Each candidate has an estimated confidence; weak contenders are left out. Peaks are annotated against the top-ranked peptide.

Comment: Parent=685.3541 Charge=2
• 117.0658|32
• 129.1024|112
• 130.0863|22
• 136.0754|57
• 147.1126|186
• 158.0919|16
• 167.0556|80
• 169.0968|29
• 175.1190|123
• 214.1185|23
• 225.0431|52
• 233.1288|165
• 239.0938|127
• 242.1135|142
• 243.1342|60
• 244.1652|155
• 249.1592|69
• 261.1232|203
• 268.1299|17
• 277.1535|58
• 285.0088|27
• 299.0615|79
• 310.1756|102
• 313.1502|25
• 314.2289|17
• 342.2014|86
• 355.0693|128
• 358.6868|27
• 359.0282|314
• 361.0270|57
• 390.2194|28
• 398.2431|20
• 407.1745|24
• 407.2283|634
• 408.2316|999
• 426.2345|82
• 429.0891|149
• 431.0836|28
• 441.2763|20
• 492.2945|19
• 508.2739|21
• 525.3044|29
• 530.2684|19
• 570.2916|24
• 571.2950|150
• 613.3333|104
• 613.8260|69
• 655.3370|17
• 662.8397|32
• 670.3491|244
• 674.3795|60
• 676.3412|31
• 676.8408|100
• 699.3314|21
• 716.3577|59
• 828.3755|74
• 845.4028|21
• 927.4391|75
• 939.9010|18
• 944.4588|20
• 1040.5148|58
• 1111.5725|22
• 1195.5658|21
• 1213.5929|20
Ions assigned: 117.0658 (a1), 158.0919 (y1-NH3), 175.1190 (y1), 214.1185 (a2), 242.1135 (b2), 313.1502 (b3), 342.2014 (LVE internal), 358.6868 (y5^2), 408.2316 (b4-H2O), 426.2345 (b4), 525.3044 (b5), 613.3333 (y10^2), 676.3412 (precursor-H2O^2), 676.8408 (precursor-NH3^2), 699.3314 (y5-NH3), 716.3577 (y5), 828.3755 (y6-NH3), 845.4028 (y6), 927.4391 (y7-NH3), 944.4588 (y7), 1040.5148 (y8-NH3), 1111.5725 (y9-NH3), 1195.5658 (b10)
ID: [Carbamidomethyl]-SPALVEC[Carbamidomethyl]PQRR (80%)
Neutral mass: 1368.694 Da

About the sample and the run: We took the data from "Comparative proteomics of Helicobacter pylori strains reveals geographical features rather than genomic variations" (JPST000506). Sample details: organism: Helicobacter pylori. Peptides were produced with trypsin as the protease.